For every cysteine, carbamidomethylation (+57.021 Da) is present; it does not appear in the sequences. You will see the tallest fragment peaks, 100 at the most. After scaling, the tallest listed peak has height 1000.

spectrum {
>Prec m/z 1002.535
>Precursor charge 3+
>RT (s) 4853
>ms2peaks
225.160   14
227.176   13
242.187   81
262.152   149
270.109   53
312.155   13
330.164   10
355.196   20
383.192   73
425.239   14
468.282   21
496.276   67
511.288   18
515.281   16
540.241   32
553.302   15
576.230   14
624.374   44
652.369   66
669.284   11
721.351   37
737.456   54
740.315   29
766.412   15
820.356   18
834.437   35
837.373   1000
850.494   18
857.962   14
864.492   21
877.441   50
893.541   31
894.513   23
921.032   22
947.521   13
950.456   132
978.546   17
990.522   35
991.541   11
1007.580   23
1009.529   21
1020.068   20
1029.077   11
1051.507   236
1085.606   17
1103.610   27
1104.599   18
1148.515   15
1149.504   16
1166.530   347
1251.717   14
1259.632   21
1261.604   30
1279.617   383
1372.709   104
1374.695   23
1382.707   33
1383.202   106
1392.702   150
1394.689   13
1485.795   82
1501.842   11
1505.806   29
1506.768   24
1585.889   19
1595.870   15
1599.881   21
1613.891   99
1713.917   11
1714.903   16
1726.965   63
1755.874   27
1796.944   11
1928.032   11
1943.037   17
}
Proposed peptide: LKPGDLIGVNKDSYLILDTLPAEYDSR [secure, 99%]
Modifications: none; Elemental formula: C135H217N33O44; Calculated monoisotopic mass: 3004.5757 Da; Matched intensity: 80%; Protein's organism: Sordaria macrospora
Peak annotations: [(225.160, "b2-NH3"), (227.176, "int(LI)"), (242.187, "b2"), (262.152, "y2"), (270.109, "int(PGD)"), (312.155, "int(LDT-H2O)"), (330.164, "int(LDT)"), (383.192, "int(PGDL)"), (496.276, "int(PGDLI)"), (511.288, "b5"), (540.241, "y4"), (576.230, "int(PAEYD)"), (624.374, "b6"), (669.284, "y5"), (737.456, "b7"), (740.315, "y6"), (837.373, "y7"), (893.541, "b9"), (950.456, "y8"), (1007.580, "b10"), (1051.507, "y9"), (1148.515, "y10-H2O"), (1149.504, "y10-NH3"), (1166.530, "y10"), (1261.604, "y11-H2O"), (1279.617, "y11"), (1372.709, "b25^2"), (1374.695, "y12-H2O"), (1382.707, "y25^2"), (1383.202, "y25^2 M+1"), (1392.702, "y12"), (1585.889, "a15"), (1595.870, "b15-H2O"), (1613.891, "b15"), (1726.965, "b16"), (1755.874, "y15")]

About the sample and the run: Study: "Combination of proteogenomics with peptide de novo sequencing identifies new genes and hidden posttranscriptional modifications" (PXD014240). The sample material stems from Sordaria macrospora. Recorded for this sample: strain: R19027 (wild type); genotype: wild type; genome: PRJNA391581; material: mycelium; time: 7 days; medium: BMM liquid medium; method: trypsin digestion, pH 8. Digestion: trypsin.